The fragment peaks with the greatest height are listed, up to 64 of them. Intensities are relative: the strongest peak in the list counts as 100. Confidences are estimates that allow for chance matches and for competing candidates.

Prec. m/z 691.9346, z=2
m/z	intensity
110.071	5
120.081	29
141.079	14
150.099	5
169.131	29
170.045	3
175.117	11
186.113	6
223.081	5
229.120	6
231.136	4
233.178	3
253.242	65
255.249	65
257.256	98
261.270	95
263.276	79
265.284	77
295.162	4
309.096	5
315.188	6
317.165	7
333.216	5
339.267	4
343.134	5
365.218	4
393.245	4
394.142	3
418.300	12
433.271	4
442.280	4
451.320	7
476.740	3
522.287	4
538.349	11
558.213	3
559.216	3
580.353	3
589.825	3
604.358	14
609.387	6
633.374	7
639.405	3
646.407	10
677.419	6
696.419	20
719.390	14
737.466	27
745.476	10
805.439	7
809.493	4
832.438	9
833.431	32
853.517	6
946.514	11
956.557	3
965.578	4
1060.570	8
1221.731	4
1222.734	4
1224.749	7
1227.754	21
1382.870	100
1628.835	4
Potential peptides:
* (+304.21)-LLDVPVPVAR, 50%
Neutral mass: 1381.855 Da
Marked peaks:
175.12 y1 +R
442.28 y4 +PVA
737.47 y7 +VPV
965.58 y9 +LD
418.30 b1 +(+304.21)-L
646.41 b3 +LD
745.48 b4 +V
1382.87 p

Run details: Sample organism: Cricetulus griseus. Sample details: run type: fraction series; strain: CHO-K1 GS; material: cells; extract: tryptic peptides, high pH reversed-phase fraction; fraction: fraction 3. Proteolytic enzyme: trypsin. Tandem mass spectra were obtained on timsTOF Pro.